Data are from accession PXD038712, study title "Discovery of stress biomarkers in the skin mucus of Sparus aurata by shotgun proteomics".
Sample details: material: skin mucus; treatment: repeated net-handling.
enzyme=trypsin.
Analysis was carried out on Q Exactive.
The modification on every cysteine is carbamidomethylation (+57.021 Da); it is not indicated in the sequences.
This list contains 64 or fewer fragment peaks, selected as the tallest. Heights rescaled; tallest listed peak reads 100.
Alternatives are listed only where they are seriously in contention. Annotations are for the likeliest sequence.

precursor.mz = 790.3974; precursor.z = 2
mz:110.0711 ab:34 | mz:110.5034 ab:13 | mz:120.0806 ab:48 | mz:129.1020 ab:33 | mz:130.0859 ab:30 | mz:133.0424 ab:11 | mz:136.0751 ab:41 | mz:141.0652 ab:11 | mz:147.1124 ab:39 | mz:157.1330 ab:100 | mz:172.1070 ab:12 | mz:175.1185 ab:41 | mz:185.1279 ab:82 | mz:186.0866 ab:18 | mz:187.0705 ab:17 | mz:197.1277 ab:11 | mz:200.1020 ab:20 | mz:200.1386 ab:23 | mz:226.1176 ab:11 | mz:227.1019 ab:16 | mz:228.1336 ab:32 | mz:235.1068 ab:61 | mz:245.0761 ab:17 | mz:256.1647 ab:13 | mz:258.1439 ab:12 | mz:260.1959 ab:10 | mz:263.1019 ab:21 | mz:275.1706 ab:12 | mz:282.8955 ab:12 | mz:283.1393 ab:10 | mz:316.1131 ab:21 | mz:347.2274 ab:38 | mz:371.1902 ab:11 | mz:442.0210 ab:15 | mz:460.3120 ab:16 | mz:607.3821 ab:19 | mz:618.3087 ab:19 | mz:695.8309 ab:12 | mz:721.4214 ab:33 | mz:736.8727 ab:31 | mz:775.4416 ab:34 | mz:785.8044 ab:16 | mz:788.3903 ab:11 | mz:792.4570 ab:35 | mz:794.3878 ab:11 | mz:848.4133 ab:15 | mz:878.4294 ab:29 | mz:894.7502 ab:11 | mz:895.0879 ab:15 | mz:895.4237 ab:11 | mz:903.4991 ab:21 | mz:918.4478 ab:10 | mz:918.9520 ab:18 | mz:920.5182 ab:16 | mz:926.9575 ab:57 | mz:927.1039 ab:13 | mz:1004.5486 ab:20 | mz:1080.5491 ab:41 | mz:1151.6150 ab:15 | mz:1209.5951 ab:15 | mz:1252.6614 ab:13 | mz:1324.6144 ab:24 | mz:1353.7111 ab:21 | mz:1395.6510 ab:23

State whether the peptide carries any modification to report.
Yes. Modification list: deamidation on N4.

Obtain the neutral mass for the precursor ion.
Neutral mass = 2 × (m/z − 1.00728) = 1578.780 Da.

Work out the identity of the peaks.
y1 +K at 147.11 | y2 +I at 260.20 | y3 +S at 347.23 | y4 +I at 460.31 | y5 +F at 607.38 | y6 +N at 721.42 | y7 +A at 792.46 | y8 +Q at 920.52 | y9 +C at 1080.55 | y10 +E at 1209.60 | y11 +N[+0.9840] at 1324.61 | y12 +A at 1395.65 | b2 +AI at 185.13 | b3 +A at 256.16 | b4 +N[+0.9840] at 371.19 | y1-H2O at 129.10 | y1-NH3 at 130.09 | y8-NH3 at 903.50 | a2 at 157.13 | internal QA-CO at 172.11 | internal AN at 186.09 | internal AN[+0.9840] at 187.07 | internal QA at 200.10 | internal N[+0.9840]E at 245.08 | internal AN[+0.9840]E at 316.11 | imm. F at 120.08 | imm. C(cam) at 133.04

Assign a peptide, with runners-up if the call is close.
AIAN[+0.9840]ECQANFISIK
Assignment confidence: almost certain, 99%
Close rivals: none in contention

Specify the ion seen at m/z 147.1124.
The peak at m/z 147.1124 is y1: the last residue (K), charge 1+.

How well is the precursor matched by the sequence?
A theoretical m/z of 790.3929 puts the error at +5.7 ppm.

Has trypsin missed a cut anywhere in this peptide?
Missed sites: 0.